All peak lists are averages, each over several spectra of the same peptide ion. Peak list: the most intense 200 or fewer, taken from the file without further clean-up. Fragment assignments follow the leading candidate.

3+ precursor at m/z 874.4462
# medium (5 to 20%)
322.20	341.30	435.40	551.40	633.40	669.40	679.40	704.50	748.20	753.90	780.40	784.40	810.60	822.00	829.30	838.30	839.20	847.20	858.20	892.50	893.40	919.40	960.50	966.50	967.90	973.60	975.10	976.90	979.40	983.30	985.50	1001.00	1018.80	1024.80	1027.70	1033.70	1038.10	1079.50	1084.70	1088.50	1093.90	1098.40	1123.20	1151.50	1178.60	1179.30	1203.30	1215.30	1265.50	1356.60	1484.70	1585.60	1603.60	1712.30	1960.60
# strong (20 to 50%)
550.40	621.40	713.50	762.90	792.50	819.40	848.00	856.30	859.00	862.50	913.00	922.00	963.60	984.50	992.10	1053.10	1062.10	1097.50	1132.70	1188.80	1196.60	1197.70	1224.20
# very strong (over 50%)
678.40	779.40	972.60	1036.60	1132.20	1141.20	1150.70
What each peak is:
y(2) +FR 322.20
y(3) +I 435.40
y(4) +D 550.40
y(5) +A 621.40
y(6) +G 678.40
y(7) +T 779.40
y(8) +L 892.50
y(9) +S 979.40
y(10) +G 1036.60
y(13) +GGD 1265.50
y(13)^2 633.40
y(14)^2 +C[Carbamidomethyl] 713.50
y(15)^2 +V 762.90
y(16)^2 +I 819.40
y(18)^2 +SI 919.40
y(19)^2 +D 976.90
y(20)^2 +I 1033.70
y(21)^2 +G 1062.10
y(23)^2 +SA 1141.20
y(24)^2 +I 1197.70
b(3) +NLI 341.30
b(7) 669.40
b(8) +D 784.40
b(10) +SI 984.50
b(12) +IV 1196.60
b(13) +C[Carbamidomethyl] 1356.60
b(17)^2 822.00
b(19)^2 +SL 922.00
b(20)^2 +T 972.60
b(21)^2 +G 1001.00
b(24)^2 +ADI 1150.70
b(25)^2 +F 1224.20
y(14)-18^2 704.50
y(16)-18^2 810.60
y(23)-18^2 1132.20
y(24)-18^2 1188.80
b(10)-18 966.50
b(12)-18 1178.60
b(18)-18^2 856.30
b(19)-18^2 913.00
b(20)-18^2 963.60
b(21)-18^2 992.10
b(22)-18^2 1027.70
b(25)-18^2 1215.30
y(22)^2 or b(11) 1097.50
y(4) iso1 551.40
y(6) iso1 679.40
y(7) iso1 780.40
y(8) iso1 893.40
b(10) iso1 985.50
Best candidate: NLISAGIDSIIVC[Carbamidomethyl]GGDGSLTGADIFR (confidence 99%)
Chemical formula: C112H185N31O39S
Calculated mass: 2620.3167 Da
Bonds covered: 20 of 25
Protein's organism: Schizosaccharomyces pombe

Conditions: organism=Schizosaccharomyces pombe. Spectra were acquired by CID fragmentation. Fragment m/z values are accurate only to about 0.5.